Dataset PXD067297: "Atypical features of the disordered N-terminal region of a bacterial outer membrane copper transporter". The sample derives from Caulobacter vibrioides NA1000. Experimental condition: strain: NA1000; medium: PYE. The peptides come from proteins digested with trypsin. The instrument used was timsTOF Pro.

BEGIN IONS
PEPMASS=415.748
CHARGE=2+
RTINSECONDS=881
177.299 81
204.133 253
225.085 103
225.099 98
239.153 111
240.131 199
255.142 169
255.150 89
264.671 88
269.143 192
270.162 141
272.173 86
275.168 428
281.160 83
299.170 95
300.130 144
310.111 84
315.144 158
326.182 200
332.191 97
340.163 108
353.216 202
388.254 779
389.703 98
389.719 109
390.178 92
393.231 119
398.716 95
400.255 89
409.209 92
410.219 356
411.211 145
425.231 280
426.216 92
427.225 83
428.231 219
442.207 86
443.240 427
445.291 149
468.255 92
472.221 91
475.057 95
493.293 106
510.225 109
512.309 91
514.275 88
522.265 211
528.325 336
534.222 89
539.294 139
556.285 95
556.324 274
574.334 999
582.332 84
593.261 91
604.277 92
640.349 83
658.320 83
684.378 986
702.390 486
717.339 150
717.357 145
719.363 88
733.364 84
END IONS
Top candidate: KQWLAGK - weak, 50% or KQWIAGK - weak, 50%
The sequence fits with Ile and with Leu.
Neutral mass: 829.481 Da
Peak identities for the first candidate: 204.133 y2+, 275.168 y3+, 388.254 y4+, 574.334 y5+, 702.390 y6+, 443.240 b3+, 556.324 b4+, 684.378 b6+, 239.153 b2-H2O+, 240.131 b2-NH3+, 425.231 b3-H2O+, 426.216 b3-NH3+, 539.294 b4-NH3+, 528.325 a4+, 315.144 int(QW)